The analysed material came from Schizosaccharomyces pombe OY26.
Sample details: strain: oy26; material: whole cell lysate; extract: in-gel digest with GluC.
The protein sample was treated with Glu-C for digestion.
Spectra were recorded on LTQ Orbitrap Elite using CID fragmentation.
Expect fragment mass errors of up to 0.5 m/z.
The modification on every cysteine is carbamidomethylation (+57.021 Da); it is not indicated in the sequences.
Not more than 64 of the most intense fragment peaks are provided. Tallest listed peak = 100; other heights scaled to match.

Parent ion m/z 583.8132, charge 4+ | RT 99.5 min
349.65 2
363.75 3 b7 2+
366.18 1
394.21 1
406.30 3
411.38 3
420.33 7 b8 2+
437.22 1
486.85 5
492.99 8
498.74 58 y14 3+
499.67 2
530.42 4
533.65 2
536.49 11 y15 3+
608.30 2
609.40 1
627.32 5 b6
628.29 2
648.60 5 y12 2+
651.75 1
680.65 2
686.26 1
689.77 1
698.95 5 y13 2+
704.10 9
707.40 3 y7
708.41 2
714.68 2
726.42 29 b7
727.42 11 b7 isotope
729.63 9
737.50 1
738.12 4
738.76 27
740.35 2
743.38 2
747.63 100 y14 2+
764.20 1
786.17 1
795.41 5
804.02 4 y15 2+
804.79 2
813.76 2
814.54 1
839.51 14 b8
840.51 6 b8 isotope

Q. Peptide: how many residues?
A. 22 residues long.

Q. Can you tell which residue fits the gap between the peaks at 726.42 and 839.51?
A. The residue mass of leucine or isoleucine (L/I) is 113.08, which matches the gap of 113.09.

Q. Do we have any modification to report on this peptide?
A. No, there is none to report.

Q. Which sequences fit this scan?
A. IHAASFVLPTFARDVVDKATSS
Estimated confidence: 0.99

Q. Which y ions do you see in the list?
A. y7, y12, y13, y14 and y15.

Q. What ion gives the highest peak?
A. m/z 747.63 is labelled y14 2+, which refers to the last 14 residues (PTFARDVVDKATSS), charge 2+.

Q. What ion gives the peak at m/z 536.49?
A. The peak at m/z 536.49 is y15 3+: the last 15 residues (LPTFARDVVDKATSS), charge 3+.